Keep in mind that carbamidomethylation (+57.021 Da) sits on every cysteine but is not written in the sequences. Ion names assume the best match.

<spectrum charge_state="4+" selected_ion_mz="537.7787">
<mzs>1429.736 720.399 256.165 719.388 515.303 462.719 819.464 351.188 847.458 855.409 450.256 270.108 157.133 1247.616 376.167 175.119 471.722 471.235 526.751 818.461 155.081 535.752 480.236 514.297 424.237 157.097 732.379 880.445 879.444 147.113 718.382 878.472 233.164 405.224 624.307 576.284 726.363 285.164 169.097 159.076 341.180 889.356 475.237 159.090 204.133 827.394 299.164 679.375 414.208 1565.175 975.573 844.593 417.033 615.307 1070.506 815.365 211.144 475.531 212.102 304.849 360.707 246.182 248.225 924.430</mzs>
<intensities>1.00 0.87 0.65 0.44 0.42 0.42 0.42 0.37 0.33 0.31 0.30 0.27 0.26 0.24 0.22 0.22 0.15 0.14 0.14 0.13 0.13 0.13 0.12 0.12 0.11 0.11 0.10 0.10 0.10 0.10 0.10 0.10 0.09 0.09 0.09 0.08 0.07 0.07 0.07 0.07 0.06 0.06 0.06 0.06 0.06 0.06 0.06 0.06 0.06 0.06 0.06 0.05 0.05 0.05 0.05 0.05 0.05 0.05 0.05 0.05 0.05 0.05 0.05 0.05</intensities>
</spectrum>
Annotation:
* 720.40 = y6
* 462.72 = b8-18^2
* 351.19 = b3
* 855.41 = b7
* 450.26 = b4
* 376.17 = internal PMF
* 471.72 = b8^2
* 526.75 = b9-18^2
* 535.75 = b9^2
* 147.11 = y1
* 878.47 = y8
* 576.28 = b10-18^2
* 726.36 = b6
* 475.24 = internal PMFV
* 299.16 = b5^2
* 1070.51 = b9
* 360.71 = y6^2
* 246.18 = y2
* 924.43 = b8-18
Leading candidate: RGHVFEESQVTGTPMFVVK
How sure: 99%
Mods: none; Theoretical neutral mass: 2147.0834 Da; Precursor mass error: +1.1 ppm; Intensity explained: 34%; Backbone bonds with an ion: 11 of 18; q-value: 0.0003; From protein: Elongation factor 2 (eef-2, P29691); Position in protein: 761-779; Taxon: Caenorhabditis elegans

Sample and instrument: In terms of species, the sample is from Caenorhabditis elegans. Recorded for this sample: material: whole worm lysate, RNA bait pulldown; time: gravid adult; medium: NGM plates with E. coli HB101. Peptides were generated by digestion with trypsin. What were the spectra measured on? Q Exactive. Charge deconvolution was applied to those fragments whose charge was readable.